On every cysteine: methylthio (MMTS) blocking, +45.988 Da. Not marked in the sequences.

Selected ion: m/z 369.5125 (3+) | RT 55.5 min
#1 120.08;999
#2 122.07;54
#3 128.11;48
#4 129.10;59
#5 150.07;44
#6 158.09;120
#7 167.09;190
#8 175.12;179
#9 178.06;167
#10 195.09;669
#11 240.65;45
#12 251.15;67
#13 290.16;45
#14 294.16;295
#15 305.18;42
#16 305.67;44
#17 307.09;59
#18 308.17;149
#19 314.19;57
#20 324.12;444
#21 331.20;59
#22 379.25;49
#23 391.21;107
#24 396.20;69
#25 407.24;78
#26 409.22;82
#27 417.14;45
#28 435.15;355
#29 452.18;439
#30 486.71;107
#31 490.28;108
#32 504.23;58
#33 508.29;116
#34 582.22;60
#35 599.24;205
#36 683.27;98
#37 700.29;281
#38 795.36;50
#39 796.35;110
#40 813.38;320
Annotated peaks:
120.08 → imm F
129.10 → a2
158.09 → y1-NH3
167.09 → internal-GH-CO
175.12 → y1
195.09 → internal-GH
251.15 → internal-HL
294.16 → b3
307.09 → y2-NH3
308.17 → internal-GHL
324.12 → y2
379.25 → a4
407.24 → b4
409.22 → internal-GHLT
435.15 → y3-NH3
452.18 → y3
490.28 → b5-H2O
504.23 → y8^2+
508.29 → b5
582.22 → y4-NH3
599.24 → y4
683.27 → y5-NH3
700.29 → y5
795.36 → y6-H2O
796.35 → y6-NH3
813.38 → y6
Sequence: VGHLTFQCR
Posterior probability: 0.99
Modifications: only the fixed ones | Precursor error: -0.4 ppm | Bond coverage: 7 of 8 | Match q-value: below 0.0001 | Measured neutral mass: 1105.516 Da

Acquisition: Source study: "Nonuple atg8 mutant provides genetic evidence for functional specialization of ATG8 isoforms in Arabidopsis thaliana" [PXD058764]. The sample was prepared from Arabidopsis thaliana. Conditions of this sample: strain: Col-0; material: seedlings, 7-day-old; extract: streptavidin pull-down of biotinylated proteins, on-bead trypsin digest. The digesting enzyme was trypsin. Acquisition: HCD on Orbitrap Exploris 480.